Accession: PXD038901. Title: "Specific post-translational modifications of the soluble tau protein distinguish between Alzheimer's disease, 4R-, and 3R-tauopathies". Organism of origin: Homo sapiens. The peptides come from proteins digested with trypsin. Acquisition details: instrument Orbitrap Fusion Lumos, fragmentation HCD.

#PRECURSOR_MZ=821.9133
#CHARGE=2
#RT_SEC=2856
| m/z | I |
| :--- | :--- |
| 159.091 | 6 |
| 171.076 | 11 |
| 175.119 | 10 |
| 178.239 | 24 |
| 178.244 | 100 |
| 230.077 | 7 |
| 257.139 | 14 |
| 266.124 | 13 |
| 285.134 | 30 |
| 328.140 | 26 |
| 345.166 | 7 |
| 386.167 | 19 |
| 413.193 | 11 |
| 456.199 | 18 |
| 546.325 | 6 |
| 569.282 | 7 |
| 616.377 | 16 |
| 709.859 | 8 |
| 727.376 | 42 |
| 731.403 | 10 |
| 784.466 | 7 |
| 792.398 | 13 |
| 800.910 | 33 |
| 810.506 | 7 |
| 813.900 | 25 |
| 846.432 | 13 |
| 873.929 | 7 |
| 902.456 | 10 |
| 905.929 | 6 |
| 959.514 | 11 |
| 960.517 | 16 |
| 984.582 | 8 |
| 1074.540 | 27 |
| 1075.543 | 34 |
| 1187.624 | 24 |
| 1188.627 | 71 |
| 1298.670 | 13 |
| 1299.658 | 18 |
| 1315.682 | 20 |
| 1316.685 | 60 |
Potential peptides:
1. [+43.0058]-FHQLDIDDLQSIR - 85%
Mods: carbamylation on the N-terminus
Elemental formula: C71H111N21O24
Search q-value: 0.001
Neutral mass: 1641.812 Da
Order not shown by the fragments: F1-H2, L9-I12
Annotation:
175.12 → y_1
616.38 → y_5
731.40 → y_6
846.43 → y_7
959.51 → y_8
1074.54 → y_9
1187.62 → y_10
1315.68 → y_11
328.14 → b_2
456.20 → b_3
569.28 → b_4
1075.54 → y_9 13C